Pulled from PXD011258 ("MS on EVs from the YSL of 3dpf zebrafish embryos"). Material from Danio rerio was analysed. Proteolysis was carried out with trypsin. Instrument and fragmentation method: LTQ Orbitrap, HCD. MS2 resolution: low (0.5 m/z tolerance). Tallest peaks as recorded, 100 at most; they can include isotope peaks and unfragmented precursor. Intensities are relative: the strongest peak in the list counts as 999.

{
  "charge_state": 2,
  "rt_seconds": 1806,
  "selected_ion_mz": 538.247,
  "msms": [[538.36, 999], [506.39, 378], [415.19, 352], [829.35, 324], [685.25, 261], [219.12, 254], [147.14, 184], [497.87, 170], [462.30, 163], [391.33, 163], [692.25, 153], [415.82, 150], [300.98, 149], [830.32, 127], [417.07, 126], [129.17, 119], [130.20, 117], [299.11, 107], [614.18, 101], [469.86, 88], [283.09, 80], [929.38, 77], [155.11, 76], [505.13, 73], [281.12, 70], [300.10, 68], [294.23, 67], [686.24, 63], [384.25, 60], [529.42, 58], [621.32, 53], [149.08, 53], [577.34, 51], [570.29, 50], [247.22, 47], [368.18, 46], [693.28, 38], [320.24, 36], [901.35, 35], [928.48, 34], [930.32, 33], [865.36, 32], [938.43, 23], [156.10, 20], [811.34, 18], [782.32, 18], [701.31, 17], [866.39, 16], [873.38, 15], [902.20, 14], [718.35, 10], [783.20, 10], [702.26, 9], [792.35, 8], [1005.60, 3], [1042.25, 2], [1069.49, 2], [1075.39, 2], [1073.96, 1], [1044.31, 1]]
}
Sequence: M[Oxidation]VHDDAPFK - 0.99
Mods: oxidation on M1
Calculated mass: 1074.4804 Da
Matched intensity: 48%
Bonds covered: 8 of 8
Observed mass: 1074.479 Da
Order taken from the database: none
Fragment matches: y7++ (415.19); y7 (829.35); b6 (685.25); a2 (219.12); y1 (147.14); y4 (462.30); y3 (391.33); y6 (692.25); y7 M+1 (830.32); y1-H2O (129.17); b5 (614.18); b8 (929.38); y2 (294.23); b6 M+1 (686.24); b3 (384.25); p-H2O++ (529.42); y5 (577.34); b2 (247.22); y6 M+1 (693.28); a8 (901.35); y8 (928.48); b8 M+1 (930.32); y7-H2O (811.34); b7 (782.32); b7 M+1 (783.20)